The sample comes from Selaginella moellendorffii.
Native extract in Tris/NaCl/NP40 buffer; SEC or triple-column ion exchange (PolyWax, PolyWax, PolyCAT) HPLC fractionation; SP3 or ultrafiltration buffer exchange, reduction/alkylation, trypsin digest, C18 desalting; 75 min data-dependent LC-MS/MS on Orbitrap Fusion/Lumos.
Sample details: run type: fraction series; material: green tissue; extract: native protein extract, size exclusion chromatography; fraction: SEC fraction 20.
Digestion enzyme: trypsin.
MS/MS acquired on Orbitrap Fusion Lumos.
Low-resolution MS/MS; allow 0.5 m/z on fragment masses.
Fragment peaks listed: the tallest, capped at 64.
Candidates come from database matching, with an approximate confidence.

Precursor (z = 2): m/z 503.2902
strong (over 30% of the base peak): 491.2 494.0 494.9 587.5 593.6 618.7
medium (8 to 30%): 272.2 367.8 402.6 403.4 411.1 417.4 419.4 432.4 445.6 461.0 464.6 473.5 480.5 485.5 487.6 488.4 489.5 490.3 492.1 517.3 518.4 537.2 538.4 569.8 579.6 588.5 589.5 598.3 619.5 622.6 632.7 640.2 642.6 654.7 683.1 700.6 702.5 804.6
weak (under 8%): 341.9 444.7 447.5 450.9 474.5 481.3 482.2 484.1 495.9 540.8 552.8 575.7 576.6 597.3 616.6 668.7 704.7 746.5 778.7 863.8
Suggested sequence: AAYLVAIER
Assignment confidence: firm, 99%
Modified residues: none
Molecular formula: C46H76N12O13
Calculated monoisotopic mass: 1004.5655 Da
Precursor mass error: +0.4 ppm
Cleavages seen: 6 of 8
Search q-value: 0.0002
From protein: Glutamate dehydrogenase (SELMODRAFT_142951, D8R2B0)
Species: Selaginella moellendorffii
Observed mass: 1004.566 Da
Residues whose order the peaks leave open: E8-R9
Ion assignments: 417.4 y3, 488.4 y4, 587.5 y5, 700.6 y6, 863.8 y7, 432.4 y7(2+), 419.4 b4, 518.4 b5, 702.5 b7, 494.0 prec-H2O(2+), 489.5 y4 iso1, 588.5 y5 iso1